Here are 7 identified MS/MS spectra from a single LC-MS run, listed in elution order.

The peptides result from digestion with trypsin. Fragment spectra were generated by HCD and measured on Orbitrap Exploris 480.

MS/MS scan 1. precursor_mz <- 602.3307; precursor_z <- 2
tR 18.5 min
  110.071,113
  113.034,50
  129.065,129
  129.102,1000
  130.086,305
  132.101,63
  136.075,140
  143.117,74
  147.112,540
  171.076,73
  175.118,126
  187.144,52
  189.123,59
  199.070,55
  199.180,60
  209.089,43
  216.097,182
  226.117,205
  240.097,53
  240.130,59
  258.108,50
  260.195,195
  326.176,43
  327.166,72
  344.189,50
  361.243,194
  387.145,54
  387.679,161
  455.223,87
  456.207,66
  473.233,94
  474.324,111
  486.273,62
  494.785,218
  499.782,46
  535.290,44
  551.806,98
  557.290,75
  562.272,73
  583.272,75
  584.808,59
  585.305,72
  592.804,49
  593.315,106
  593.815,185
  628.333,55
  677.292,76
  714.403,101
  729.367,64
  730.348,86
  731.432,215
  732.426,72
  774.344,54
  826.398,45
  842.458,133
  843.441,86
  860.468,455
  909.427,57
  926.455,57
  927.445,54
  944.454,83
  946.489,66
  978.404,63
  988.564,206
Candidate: TNKEQEITIK
Probability: 0.99
Modifications: none
Marked peaks:
  110.071,113 ?
  113.034,50 ?
  129.065,129 ?
  129.102,1000 y1-H2O
  130.086,305 y1-NH3
  132.101,63 ?
  136.075,140 ?
  143.117,74 ?
  147.112,540 y1
  171.076,73 ?
  175.118,126 ?
  187.144,52 ?
  189.123,59 ?
  199.070,55 b2-NH3
  199.180,60 ?
  209.089,43 ?
  216.097,182 b2
  226.117,205 ?
  240.097,53 int(EQ-H2O)
  240.130,59 ?
  258.108,50 int(EQ)
  260.195,195 y2
  326.176,43 ?
  327.166,72 b3-NH3
  344.189,50 b3
  361.243,194 y3
  387.145,54 ?
  387.679,161 ?
  455.223,87 b4-H2O
  456.207,66 b4-NH3
  473.233,94 b4
  474.324,111 y4
  486.273,62 y8-NH3^2
  494.785,218 y8^2
  499.782,46 ?
  535.290,44 ?
  551.806,98 y9^2
  557.290,75 ?
  562.272,73 ?
  583.272,75 ?
  584.808,59 ?
  585.305,72 ?
  592.804,49 ?
  593.315,106 ?
  593.815,185 prec-NH3^2
  628.333,55 ?
  677.292,76 ?
  714.403,101 y6-NH3
  729.367,64 ?
  730.348,86 ?
  731.432,215 y6
  732.426,72 ?
  774.344,54 ?
  826.398,45 b7-NH3
  842.458,133 y7-H2O
  843.441,86 y7-NH3
  860.468,455 y7
  909.427,57 ?
  926.455,57 b8-H2O
  927.445,54 b8-NH3
  944.454,83 b8
  946.489,66 ?
  978.404,63 ?
  988.564,206 y8

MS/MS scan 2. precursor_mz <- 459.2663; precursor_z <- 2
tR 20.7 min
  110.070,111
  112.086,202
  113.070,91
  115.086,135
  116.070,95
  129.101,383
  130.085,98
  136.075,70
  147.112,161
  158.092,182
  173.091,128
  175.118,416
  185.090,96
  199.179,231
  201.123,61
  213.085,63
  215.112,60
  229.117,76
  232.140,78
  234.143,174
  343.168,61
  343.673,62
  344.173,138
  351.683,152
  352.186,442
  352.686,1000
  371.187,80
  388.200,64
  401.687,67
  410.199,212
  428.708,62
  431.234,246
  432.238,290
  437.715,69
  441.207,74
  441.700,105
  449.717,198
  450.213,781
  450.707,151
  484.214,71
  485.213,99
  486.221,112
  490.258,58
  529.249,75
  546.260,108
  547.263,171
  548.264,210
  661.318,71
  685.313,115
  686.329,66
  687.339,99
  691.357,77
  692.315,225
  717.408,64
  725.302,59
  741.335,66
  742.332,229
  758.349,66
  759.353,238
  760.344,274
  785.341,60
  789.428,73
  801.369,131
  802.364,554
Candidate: KDIIDVSK
Probability: 0.90
Modifications: none
Marked peaks:
  110.070,111 ?
  112.086,202 ?
  113.070,91 ?
  115.086,135 ?
  116.070,95 ?
  129.101,383 y1-H2O
  130.085,98 y1-NH3
  136.075,70 ?
  147.112,161 y1
  158.092,182 ?
  173.091,128 ?
  175.118,416 ?
  185.090,96 ?
  199.179,231 ?
  201.123,61 ?
  213.085,63 ?
  215.112,60 ?
  229.117,76 ?
  232.140,78 ?
  234.143,174 y2
  343.168,61 ?
  343.673,62 ?
  344.173,138 ?
  351.683,152 ?
  352.186,442 ?
  352.686,1000 ?
  371.187,80 ?
  388.200,64 ?
  401.687,67 ?
  410.199,212 ?
  428.708,62 ?
  431.234,246 ?
  432.238,290 ?
  437.715,69 ?
  441.207,74 ?
  441.700,105 ?
  449.717,198 ?
  450.213,781 ?
  450.707,151 ?
  484.214,71 ?
  485.213,99 ?
  486.221,112 ?
  490.258,58 ?
  529.249,75 ?
  546.260,108 ?
  547.263,171 ?
  548.264,210 ?
  661.318,71 ?
  685.313,115 ?
  686.329,66 ?
  687.339,99 ?
  691.357,77 ?
  692.315,225 ?
  717.408,64 ?
  725.302,59 ?
  741.335,66 ?
  742.332,229 ?
  758.349,66 ?
  759.353,238 ?
  760.344,274 ?
  785.341,60 ?
  789.428,73 y7
  801.369,131 ?
  802.364,554 ?

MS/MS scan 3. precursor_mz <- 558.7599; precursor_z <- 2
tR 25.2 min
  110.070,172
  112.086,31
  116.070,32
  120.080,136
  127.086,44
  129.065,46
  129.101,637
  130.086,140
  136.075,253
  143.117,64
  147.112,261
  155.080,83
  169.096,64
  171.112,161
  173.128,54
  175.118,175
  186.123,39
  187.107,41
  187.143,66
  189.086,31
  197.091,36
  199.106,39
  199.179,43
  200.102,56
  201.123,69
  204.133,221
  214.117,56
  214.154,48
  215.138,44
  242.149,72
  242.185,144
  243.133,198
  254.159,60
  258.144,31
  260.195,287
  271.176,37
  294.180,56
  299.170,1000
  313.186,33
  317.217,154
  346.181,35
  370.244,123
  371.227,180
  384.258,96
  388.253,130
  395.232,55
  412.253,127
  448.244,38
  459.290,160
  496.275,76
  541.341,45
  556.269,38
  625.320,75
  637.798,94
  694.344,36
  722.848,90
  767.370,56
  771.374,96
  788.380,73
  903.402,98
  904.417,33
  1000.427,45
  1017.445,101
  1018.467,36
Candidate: VNDYETTFK
Probability: 0.99
Modifications: none
Marked peaks:
  110.070,172 ?
  112.086,31 ?
  116.070,32 ?
  120.080,136 imm F
  127.086,44 ?
  129.065,46 ?
  129.101,637 y1-H2O
  130.086,140 y1-NH3
  136.075,253 imm Y
  143.117,64 ?
  147.112,261 y1
  155.080,83 ?
  169.096,64 ?
  171.112,161 ?
  173.128,54 ?
  175.118,175 ?
  186.123,39 a2
  187.107,41 ?
  187.143,66 ?
  189.086,31 ?
  197.091,36 b2-NH3
  199.106,39 ?
  199.179,43 ?
  200.102,56 ?
  201.123,69 ?
  204.133,221 ?
  214.117,56 b2
  214.154,48 ?
  215.138,44 ?
  242.149,72 ?
  242.185,144 ?
  243.133,198 ?
  254.159,60 ?
  258.144,31 ?
  260.195,287 ?
  271.176,37 ?
  294.180,56 y2
  299.170,1000 ?
  313.186,33 ?
  317.217,154 ?
  346.181,35 ?
  370.244,123 ?
  371.227,180 ?
  384.258,96 ?
  388.253,130 ?
  395.232,55 y3
  412.253,127 ?
  448.244,38 ?
  459.290,160 ?
  496.275,76 y4
  541.341,45 ?
  556.269,38 ?
  625.320,75 y5
  637.798,94 ?
  694.344,36 ?
  722.848,90 ?
  767.370,56 ?
  771.374,96 ?
  788.380,73 y6
  903.402,98 y7
  904.417,33 ?
  1000.427,45 y8-NH3
  1017.445,101 y8
  1018.467,36 ?

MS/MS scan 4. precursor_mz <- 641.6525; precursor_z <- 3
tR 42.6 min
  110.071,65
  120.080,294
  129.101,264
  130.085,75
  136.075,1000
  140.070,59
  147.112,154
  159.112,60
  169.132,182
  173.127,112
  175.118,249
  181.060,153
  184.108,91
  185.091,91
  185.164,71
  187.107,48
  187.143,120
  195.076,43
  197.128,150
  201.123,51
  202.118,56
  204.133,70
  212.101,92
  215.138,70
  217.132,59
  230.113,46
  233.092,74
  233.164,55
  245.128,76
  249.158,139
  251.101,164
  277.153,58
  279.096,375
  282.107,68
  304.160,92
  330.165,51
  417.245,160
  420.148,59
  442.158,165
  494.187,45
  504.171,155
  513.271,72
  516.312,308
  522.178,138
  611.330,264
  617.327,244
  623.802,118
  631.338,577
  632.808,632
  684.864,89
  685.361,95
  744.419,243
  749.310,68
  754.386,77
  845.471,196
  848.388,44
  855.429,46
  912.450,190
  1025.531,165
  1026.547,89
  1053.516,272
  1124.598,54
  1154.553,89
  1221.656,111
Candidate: YDYIFPVLGTHPSSAAGK
Probability: 0.90
Modifications: none
Marked peaks:
  110.071,65 imm H
  120.080,294 imm F
  129.101,264 y1-H2O
  130.085,75 y1-NH3
  136.075,1000 imm Y
  140.070,59 ?
  147.112,154 y1
  159.112,60 ?
  169.132,182 ?
  173.127,112 ?
  175.118,249 ?
  181.060,153 ?
  184.108,91 ?
  185.091,91 ?
  185.164,71 ?
  187.107,48 y2-NH3
  187.143,120 ?
  195.076,43 ?
  197.128,150 ?
  201.123,51 ?
  202.118,56 ?
  204.133,70 y2
  212.101,92 int(SAA-H2O)
  215.138,70 ?
  217.132,59 ?
  230.113,46 int(SAA)
  233.092,74 ?
  233.164,55 ?
  245.128,76 ?
  249.158,139 ?
  251.101,164 a2
  277.153,58 ?
  279.096,375 b2
  282.107,68 ?
  304.160,92 ?
  330.165,51 ?
  417.245,160 ?
  420.148,59 ?
  442.158,165 b3
  494.187,45 ?
  504.171,155 ?
  513.271,72 y11^2
  516.312,308 ?
  522.178,138 ?
  611.330,264 y13^2
  617.327,244 y7
  623.802,118 ?
  631.338,577 ?
  632.808,632 ?
  684.864,89 y14^2
  685.361,95 y14^2 isotope
  744.419,243 ?
  749.310,68 ?
  754.386,77 y8
  845.471,196 ?
  848.388,44 ?
  855.429,46 y9
  912.450,190 y10
  1025.531,165 y11
  1026.547,89 ?
  1053.516,272 ?
  1124.598,54 y12
  1154.553,89 ?
  1221.656,111 y13

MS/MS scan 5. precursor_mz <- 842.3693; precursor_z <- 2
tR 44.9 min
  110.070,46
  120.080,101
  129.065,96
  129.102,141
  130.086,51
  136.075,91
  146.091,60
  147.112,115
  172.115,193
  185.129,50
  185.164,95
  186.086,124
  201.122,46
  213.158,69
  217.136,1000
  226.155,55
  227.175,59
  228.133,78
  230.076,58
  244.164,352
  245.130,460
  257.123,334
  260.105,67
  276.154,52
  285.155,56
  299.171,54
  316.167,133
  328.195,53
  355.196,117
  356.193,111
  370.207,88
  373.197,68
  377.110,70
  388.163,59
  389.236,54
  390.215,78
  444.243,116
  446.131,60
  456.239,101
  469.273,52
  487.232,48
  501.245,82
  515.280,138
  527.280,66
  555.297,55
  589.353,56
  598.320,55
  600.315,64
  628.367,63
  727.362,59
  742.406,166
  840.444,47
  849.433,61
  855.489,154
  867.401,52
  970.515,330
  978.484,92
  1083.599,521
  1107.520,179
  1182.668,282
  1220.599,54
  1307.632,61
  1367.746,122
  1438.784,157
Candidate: NDM[Oxidation]SIEEMESLIEK
Probability: 0.90
Modifications: oxidation on M3
Marked peaks:
  110.070,46 ?
  120.080,101 ?
  129.065,96 ?
  129.102,141 y1-H2O
  130.086,51 y1-NH3
  136.075,91 ?
  146.091,60 ?
  147.112,115 y1
  172.115,193 ?
  185.129,50 ?
  185.164,95 ?
  186.086,124 ?
  201.122,46 ?
  213.158,69 ?
  217.136,1000 ?
  226.155,55 ?
  227.175,59 ?
  228.133,78 ?
  230.076,58 b2
  244.164,352 ?
  245.130,460 ?
  257.123,334 ?
  260.105,67 ?
  276.154,52 y2
  285.155,56 ?
  299.171,54 ?
  316.167,133 ?
  328.195,53 ?
  355.196,117 ?
  356.193,111 ?
  370.207,88 ?
  373.197,68 ?
  377.110,70 b3
  388.163,59 ?
  389.236,54 y3
  390.215,78 ?
  444.243,116 ?
  446.131,60 b4-H2O
  456.239,101 ?
  469.273,52 ?
  487.232,48 ?
  501.245,82 ?
  515.280,138 ?
  527.280,66 ?
  555.297,55 ?
  589.353,56 y5
  598.320,55 ?
  600.315,64 ?
  628.367,63 ?
  727.362,59 ?
  742.406,166 ?
  840.444,47 ?
  849.433,61 y7
  855.489,154 ?
  867.401,52 ?
  970.515,330 ?
  978.484,92 y8
  1083.599,521 ?
  1107.520,179 y9
  1182.668,282 ?
  1220.599,54 y10
  1307.632,61 y11
  1367.746,122 ?
  1438.784,157 ?
Another precursor seems to contribute: MIAGQVLDINLAAEPK/2 at m/z 841.96, with 244.164 = y2, 245.130 = b2, 316.167 = b3, 444.243 = y4, 501.245 = b5, 515.280 = y5, 600.315 = b6, 628.367 = y6, 742.406 = y7, 855.489 = y8, 970.515 = y9, 1083.599 = y10, 1182.668 = y11, 1367.746 = y13, 1438.784 = y14

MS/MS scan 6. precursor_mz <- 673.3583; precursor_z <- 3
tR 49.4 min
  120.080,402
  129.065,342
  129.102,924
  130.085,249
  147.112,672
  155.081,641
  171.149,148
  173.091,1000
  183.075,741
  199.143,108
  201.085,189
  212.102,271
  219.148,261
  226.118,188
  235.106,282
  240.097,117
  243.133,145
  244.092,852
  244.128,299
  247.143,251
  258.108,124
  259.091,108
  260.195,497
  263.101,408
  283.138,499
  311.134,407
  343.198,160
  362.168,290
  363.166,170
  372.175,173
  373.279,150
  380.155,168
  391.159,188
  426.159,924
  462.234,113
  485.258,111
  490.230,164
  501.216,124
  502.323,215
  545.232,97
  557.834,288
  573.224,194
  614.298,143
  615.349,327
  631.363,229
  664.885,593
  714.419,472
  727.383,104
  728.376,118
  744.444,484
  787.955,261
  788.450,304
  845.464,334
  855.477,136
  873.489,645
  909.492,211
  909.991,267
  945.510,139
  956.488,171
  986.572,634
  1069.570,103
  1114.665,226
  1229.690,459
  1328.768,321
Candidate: EAGADFVVDKLELEEIIK
Probability: 0.99
Modifications: none
Marked peaks:
  120.080,402 imm F
  129.065,342 int(AG)
  129.102,924 y1-H2O
  130.085,249 y1-NH3
  147.112,672 y1
  155.081,641 ?
  171.149,148 int(VV-CO)
  173.091,1000 a2
  183.075,741 b2-H2O
  199.143,108 int(VV)
  201.085,189 b2
  212.102,271 ?
  219.148,261 int(FV-CO)
  226.118,188 ?
  235.106,282 int(DF-CO)
  240.097,117 b3-H2O
  243.133,145 int(LE)
  244.092,852 int(GAD)
  244.128,299 int(DK)
  247.143,251 int(FV)
  258.108,124 b3
  259.091,108 int(EE)
  260.195,497 y2
  263.101,408 int(DF)
  283.138,499 ?
  311.134,407 b4-H2O
  343.198,160 int(VDK)
  362.168,290 int(DFV)
  363.166,170 ?
  372.175,173 int(ELE)
  373.279,150 y3
  380.155,168 ?
  391.159,188 int(GADF)
  426.159,924 b5-H2O
  462.234,113 ?
  485.258,111 int(LELE)
  490.230,164 ?
  501.216,124 int(ELEE)
  502.323,215 y4
  545.232,97 ?
  557.834,288 y9^2
  573.224,194 b6-H2O
  614.298,143 ?
  615.349,327 y10^2
  631.363,229 y5
  664.885,593 y11^2
  714.419,472 y12^2
  727.383,104 ?
  728.376,118 ?
  744.444,484 y6
  787.955,261 y13^2
  788.450,304 y13^2 isotope
  845.464,334 y14^2
  855.477,136 y7-H2O
  873.489,645 y7
  909.492,211 y16^2
  909.991,267 y16^2 isotope
  945.510,139 ?
  956.488,171 ?
  986.572,634 y8
  1069.570,103 ?
  1114.665,226 y9
  1229.690,459 y10
  1328.768,321 y11

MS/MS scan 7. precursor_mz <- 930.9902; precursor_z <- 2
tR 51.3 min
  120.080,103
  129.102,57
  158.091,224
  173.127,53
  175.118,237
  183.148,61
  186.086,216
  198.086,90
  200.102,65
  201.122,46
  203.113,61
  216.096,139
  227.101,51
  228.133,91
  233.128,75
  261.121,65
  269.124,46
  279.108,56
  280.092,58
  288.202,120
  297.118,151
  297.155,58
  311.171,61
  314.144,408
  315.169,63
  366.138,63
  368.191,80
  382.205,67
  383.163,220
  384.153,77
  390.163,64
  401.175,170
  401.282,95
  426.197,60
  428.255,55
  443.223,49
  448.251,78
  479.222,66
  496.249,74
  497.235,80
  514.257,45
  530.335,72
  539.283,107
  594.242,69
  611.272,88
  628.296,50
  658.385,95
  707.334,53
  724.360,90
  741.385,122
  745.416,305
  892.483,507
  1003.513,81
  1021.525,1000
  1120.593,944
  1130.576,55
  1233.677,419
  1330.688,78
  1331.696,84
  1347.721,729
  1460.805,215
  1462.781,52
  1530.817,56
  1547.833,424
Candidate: NAQSLNLVEFSQEIIR
Probability: 0.99
Modifications: none
Marked peaks:
  120.080,103 imm F
  129.102,57 ?
  158.091,224 a2
  173.127,53 int(SL-CO)
  175.118,237 y1
  183.148,61 ?
  186.086,216 b2
  198.086,90 int(QS-H2O)
  200.102,65 int(AQ)
  201.122,46 int(SL)
  203.113,61 ?
  216.096,139 int(QS)
  227.101,51 ?
  228.133,91 int(LN)
  233.128,75 ?
  261.121,65 ?
  269.124,46 ?
  279.108,56 ?
  280.092,58 ?
  288.202,120 y2
  297.118,151 b3-NH3
  297.155,58 ?
  311.171,61 ?
  314.144,408 b3
  315.169,63 ?
  366.138,63 ?
  368.191,80 ?
  382.205,67 ?
  383.163,220 b4-H2O
  384.153,77 b4-NH3
  390.163,64 ?
  401.175,170 b4
  401.282,95 y3
  426.197,60 ?
  428.255,55 ?
  443.223,49 int(QSLN)
  448.251,78 ?
  479.222,66 ?
  496.249,74 b5-H2O
  497.235,80 b5-NH3
  514.257,45 b5
  530.335,72 ?
  539.283,107 ?
  594.242,69 ?
  611.272,88 b6-NH3
  628.296,50 b6
  658.385,95 y5
  707.334,53 ?
  724.360,90 b7-NH3
  741.385,122 b7
  745.416,305 y6
  892.483,507 y7
  1003.513,81 y8-H2O
  1021.525,1000 y8
  1120.593,944 y9
  1130.576,55 ?
  1233.677,419 y10
  1330.688,78 y11-NH3
  1331.696,84 y11-NH3 isotope
  1347.721,729 y11
  1460.805,215 y12
  1462.781,52 ?
  1530.817,56 y13-NH3
  1547.833,424 y13